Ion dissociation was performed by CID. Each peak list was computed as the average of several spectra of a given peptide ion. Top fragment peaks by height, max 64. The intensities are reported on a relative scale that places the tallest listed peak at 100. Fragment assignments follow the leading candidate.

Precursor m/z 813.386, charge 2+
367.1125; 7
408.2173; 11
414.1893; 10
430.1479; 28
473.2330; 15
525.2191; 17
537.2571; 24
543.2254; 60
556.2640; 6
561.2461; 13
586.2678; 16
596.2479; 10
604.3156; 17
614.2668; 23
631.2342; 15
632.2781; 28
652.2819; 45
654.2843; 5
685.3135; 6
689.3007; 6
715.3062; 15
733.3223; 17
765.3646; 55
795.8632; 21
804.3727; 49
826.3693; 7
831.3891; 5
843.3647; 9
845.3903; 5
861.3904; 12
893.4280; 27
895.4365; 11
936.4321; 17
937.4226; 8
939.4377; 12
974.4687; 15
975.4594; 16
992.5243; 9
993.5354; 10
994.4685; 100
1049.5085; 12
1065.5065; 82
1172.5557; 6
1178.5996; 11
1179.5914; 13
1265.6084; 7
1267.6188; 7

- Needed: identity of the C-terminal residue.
  Lysine (K).

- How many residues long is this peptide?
  16 residues.

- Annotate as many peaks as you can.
  408.2173 -> y4 | 537.2571 -> y5 +E | 652.2819 -> y6 +N[+0.9840] | 765.3646 -> y7 +I | 893.4280 -> y8 +Q | 994.4685 -> y9 +T | 1065.5065 -> y10 +A | 1178.5996 -> y11 +I | 1265.6084 -> y12 +S | 561.2461 -> b6 | 632.2781 -> b7 +A | 733.3223 -> b8 +T | 861.3904 -> b9 +Q | 974.4687 -> b10 +I | 430.1479 -> b5-H2O | 543.2254 -> b6-H2O | 614.2668 -> b7-H2O | 715.3062 -> b8-H2O | 843.3647 -> b9-H2O | 804.3727 -> precursor-H2O++ | 975.4594 -> b10 M+1 | 1179.5914 -> y11 M+1

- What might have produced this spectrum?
  TGDSSIATQIN[+0.9840]EGGFK (confidence 0.99)